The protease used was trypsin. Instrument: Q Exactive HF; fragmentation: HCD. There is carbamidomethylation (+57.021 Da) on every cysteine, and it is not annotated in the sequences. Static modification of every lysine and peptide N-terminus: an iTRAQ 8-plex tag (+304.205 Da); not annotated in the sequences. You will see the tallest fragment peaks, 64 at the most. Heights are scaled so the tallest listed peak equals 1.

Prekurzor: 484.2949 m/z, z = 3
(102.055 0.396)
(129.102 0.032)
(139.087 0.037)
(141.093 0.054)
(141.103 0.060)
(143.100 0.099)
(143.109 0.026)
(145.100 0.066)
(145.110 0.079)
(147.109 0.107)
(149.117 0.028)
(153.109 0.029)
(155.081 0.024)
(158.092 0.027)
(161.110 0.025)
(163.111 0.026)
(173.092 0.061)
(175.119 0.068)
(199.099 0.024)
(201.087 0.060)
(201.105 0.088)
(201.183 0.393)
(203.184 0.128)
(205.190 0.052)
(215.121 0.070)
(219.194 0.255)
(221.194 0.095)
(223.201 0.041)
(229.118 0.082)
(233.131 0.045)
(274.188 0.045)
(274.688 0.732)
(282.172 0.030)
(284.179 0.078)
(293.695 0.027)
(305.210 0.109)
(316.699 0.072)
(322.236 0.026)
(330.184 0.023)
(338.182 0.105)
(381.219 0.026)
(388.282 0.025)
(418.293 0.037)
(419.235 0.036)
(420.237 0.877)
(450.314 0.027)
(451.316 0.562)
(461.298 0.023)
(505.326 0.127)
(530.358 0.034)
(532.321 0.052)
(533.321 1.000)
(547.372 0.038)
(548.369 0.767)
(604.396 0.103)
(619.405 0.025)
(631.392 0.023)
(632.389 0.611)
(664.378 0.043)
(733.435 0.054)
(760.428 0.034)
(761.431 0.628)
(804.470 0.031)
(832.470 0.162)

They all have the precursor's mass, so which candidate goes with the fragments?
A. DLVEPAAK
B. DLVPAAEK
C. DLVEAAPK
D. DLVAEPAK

Final answer: C, DLVEAAPK.

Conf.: very high, 99%
Annotated peaks:
  102.06 E immonium
  173.09 int EA-28
  201.09 int EA
  229.12 int VE
  274.69 y2^2+
  305.21 tag ion
  420.24 b1
  451.32 y1
  505.33 a2
  530.36 y2-18
  533.32 b2
  548.37 y2
  604.40 a3
  619.41 y3
  632.39 b3
  733.44 a4
  761.43 b4
  804.47 a5
  832.47 b5